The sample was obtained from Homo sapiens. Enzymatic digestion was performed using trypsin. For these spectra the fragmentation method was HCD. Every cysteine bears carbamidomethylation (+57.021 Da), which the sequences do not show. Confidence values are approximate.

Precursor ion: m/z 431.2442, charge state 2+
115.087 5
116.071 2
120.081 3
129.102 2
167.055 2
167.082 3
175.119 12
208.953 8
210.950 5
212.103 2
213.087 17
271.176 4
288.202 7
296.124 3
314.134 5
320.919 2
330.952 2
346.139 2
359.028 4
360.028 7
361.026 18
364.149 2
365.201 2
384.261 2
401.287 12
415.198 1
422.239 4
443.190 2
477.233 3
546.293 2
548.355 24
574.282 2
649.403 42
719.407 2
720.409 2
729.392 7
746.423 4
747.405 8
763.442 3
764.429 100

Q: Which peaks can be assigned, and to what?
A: 175.12 is y1, 288.20 is y2, 401.29 is y3, 548.36 is y4, 649.40 is y5, 764.43 is y6, 213.09 is b2, 314.13 is b3, 574.28 is b5, 271.18 is y2-17, 384.26 is y3-17, 746.42 is y6-18, 747.41 is y6-17, 296.12 is b3-18, 443.19 is b4-18, 546.29 is a5, 422.24 is p-18(2+), 346.14 is internal-N(deam)TF-18, 364.15 is internal-N(deam)TF, 477.23 is internal-N(deam)TFI, 120.08 is imm. F

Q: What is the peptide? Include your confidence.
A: PN(deam)TFIIR (confidence 99%)

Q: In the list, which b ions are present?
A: b2, b3 and b5.

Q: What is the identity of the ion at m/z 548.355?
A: m/z: 548.355 | Ion: y4 | Description: the last 4 residues (FIIR), charge 1+

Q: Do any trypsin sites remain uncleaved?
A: No.

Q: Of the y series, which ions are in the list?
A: y1, y2, y3, y4, y5 and y6.